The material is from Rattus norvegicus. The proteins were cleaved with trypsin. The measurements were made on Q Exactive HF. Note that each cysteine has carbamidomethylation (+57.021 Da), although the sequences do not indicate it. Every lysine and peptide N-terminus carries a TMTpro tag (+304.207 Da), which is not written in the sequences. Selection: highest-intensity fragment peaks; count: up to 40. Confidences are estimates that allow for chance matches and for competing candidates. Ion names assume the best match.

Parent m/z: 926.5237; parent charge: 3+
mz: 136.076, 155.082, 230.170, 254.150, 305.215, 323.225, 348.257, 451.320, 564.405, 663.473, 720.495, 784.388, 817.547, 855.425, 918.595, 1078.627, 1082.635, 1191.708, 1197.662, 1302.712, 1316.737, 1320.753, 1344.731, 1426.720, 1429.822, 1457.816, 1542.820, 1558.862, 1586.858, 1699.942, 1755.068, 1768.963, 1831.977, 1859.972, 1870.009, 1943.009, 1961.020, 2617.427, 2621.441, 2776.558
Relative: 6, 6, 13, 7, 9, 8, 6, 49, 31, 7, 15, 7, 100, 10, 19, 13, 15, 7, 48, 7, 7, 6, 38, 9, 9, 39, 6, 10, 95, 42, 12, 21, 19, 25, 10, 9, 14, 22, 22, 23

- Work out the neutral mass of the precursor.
  (m/z − 1.00728) × 3 = 2776.549 Da.

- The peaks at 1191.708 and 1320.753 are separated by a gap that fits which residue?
  The distance between the peaks is 129.045, which fits the residue mass of glutamate (E), 129.043.

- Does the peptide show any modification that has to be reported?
  No, none to report.

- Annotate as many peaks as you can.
  PG internal 155.082, PGV internal 254.150, tag ion 305.215, y(1) 451.320, y(2) 564.405, y(3) 663.473, y(4) 720.495, y(5) 817.547, y(6) 918.595, y(7) 1078.627, b(4) 1082.635, y(8) 1191.708, b(5) 1197.662, a(6) 1316.737, y(9) 1320.753, b(6) 1344.731, a(7) 1429.822, b(7) 1457.816, a(8) 1558.862, b(8) 1586.858, b(9) 1699.942, a(10) 1831.977, b(10) 1859.972, b(11)-H2O 1943.009, b(11) 1961.020

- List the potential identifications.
  TEKDDFIELCTPGVIK
Reliability: 0.99
Runners-up: none in contention

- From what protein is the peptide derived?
  Glucocorticoid receptor (Nr3c1, P06536), residues 298 to 313 (other genes whose proteins hold it: 1).

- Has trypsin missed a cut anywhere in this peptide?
  1 skipped, after K3.

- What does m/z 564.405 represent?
  The identity of the m/z 564.405 peak is y(2): the last 2 residues (IK), charge 1+.